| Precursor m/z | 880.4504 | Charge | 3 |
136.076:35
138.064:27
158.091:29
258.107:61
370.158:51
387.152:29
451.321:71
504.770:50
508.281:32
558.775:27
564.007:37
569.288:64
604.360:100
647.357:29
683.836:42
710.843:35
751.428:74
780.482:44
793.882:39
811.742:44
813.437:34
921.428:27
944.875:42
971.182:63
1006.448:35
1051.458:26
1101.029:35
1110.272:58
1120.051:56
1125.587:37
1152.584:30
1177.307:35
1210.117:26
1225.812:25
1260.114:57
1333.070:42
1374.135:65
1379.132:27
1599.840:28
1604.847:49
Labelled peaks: 451.321 [y1 +K[TMTpro]], 780.482 [y4 +SLE], 604.360 [b3 +[TMTpro]-ALD], 751.428 [b4 +F]
What it could be:
  [TMTpro]-ALDFEQEM[Oxidation]ATAASSSSLEK[TMTpro], 60%
  none of these, 40%
Precursor neutral mass: 2638.329 Da

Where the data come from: Organism of origin: Homo sapiens. Conditions of this sample: run type: fraction series; material: spinal cord tissue; extract: high-pH reversed-phase peptide fraction; fraction: 62. The digestion used trypsin. Setup: Orbitrap Astral, HCD.